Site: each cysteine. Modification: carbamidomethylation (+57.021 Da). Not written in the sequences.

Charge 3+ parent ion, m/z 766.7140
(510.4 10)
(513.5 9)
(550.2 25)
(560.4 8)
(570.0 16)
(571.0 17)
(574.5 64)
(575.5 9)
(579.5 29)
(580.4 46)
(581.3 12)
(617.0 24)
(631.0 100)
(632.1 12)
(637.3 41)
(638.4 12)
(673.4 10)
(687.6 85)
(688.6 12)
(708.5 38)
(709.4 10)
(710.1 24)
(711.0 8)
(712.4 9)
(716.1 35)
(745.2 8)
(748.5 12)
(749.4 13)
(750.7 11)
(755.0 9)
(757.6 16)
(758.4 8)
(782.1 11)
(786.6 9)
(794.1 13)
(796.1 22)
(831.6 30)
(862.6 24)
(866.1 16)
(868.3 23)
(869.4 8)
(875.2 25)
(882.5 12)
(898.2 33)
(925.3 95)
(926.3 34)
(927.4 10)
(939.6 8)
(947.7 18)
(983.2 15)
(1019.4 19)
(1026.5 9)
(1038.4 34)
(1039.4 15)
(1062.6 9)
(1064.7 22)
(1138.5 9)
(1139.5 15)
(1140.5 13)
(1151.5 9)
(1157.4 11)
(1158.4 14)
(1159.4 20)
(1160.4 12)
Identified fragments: 510.4 -> b10(2+), 550.2 -> y5, 574.5 -> b11(2+), 631.0 -> b12(2+), 637.3 -> y6, 638.4 -> y6 M+1, 687.6 -> b13(2+), 712.4 -> b7, 716.1 -> b14(2+), 794.1 -> y15(2+), 796.1 -> b15(2+), 831.6 -> b16(2+), 862.6 -> y16(2+), 868.3 -> y8, 869.4 -> y8 M+1, 875.2 -> b17(2+), 882.5 -> b9, 898.2 -> y17(2+), 925.3 -> y9, 926.3 -> y9 M+1, 947.7 -> y18(2+), 983.2 -> y19(2+), 1019.4 -> b10 or b20(2+), 1038.4 -> y10, 1039.4 -> y10 M+1, 1062.6 -> b21(2+), 1064.7 -> y20(2+), 1151.5 -> y11
Shortlist:
1. AVYAVAHGLHQLLGCASGACSR [very high, 99%]
Modifications: only the fixed ones; Elemental formula: C97H156N32O29S2; Theoretical neutral mass: 2297.1157 Da; Share of listed intensity explained: 62%; Observed mass: 2297.120 Da; Order taken from the database: A1-V2, G8-L9, G18-S21

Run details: Conditions of this sample: run type: standard; material: synthetic tryptic peptide pool. Fragmentation: CID; instrument: Orbitrap Fusion ETD. Fragment m/z values are accurate only to about 0.5. Origin: chemical peptide synthesis.